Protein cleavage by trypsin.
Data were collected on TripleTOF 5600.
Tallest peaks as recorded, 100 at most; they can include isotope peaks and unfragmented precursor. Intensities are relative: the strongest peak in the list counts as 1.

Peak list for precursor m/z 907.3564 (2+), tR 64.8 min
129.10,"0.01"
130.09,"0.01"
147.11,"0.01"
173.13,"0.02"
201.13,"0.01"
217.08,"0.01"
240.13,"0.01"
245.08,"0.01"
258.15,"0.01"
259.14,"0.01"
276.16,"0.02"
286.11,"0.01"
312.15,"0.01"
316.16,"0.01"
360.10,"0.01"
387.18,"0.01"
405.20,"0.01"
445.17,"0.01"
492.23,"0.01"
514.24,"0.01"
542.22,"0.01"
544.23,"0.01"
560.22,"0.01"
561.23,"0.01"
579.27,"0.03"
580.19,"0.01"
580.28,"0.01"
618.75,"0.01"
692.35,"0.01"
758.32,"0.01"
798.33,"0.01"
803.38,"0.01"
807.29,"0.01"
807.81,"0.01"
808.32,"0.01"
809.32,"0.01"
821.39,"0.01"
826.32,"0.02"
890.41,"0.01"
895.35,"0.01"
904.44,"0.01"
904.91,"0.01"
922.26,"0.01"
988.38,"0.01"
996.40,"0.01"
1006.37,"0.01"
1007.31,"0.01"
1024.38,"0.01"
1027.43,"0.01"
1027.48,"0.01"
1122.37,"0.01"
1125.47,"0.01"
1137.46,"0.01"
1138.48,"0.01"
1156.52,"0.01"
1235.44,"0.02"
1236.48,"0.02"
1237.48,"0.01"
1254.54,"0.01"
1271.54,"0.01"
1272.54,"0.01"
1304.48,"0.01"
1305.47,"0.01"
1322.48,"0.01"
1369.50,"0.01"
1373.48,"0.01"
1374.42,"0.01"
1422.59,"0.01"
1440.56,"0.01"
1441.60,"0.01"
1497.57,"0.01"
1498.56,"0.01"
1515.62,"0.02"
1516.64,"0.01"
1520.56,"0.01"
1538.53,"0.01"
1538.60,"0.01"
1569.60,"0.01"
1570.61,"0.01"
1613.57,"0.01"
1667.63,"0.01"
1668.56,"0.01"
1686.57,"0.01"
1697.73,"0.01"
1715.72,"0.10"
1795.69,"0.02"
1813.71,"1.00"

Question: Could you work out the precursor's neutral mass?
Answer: 1812.698 Da, which is the difference m/z − 1.00728 multiplied by 2.

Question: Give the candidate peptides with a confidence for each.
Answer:
1. TVDEDEHS(+79.97)EISSEEK, 0.99

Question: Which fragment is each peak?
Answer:
  129.10 y1-H2O
  147.11 y1
  173.13 a2
  201.13 b2
  258.15 y2-H2O
  276.16 y2
  316.16 b3
  387.18 y3-H2O
  405.20 y3
  492.23 y4
  514.24 y9-H3PO4++
  542.22 b5-H2O
  560.22 b5
  579.27 y5
  618.75 y10-H2O++
  692.35 y6
  758.32 y13-H3PO4++
  798.33 a7
  803.38 y7-H2O
  807.29 y13++
  808.32 b7-H2O
  809.32 b7-H2O M+1
  821.39 y7
  826.32 b7
  890.41 y8-H3PO4
  895.35 b8-H3PO4
  988.38 y8
  1024.38 b9-H3PO4
  1027.48 y9-H3PO4
  1122.37 b9
  1125.47 y9
  1137.46 b10-H3PO4
  1156.52 y10-H3PO4
  1235.44 b10
  1236.48 y10-H2O
  1237.48 y10-H2O M+1
  1271.54 y11-H3PO4
  1272.54 y11-H3PO4 M+1
  1304.48 b11-H2O
  1305.47 b11-H2O M+1
  1322.48 b11
  1369.50 y11
  1440.56 b13-H3PO4
  1498.56 y12
  1515.62 y13-H3PO4
  1520.56 b13-H2O
  1538.53 b13
  1569.60 b14-H3PO4
  1570.61 b14-H3PO4 M+1
  1613.57 y13
  1667.63 b14
  1813.71 parent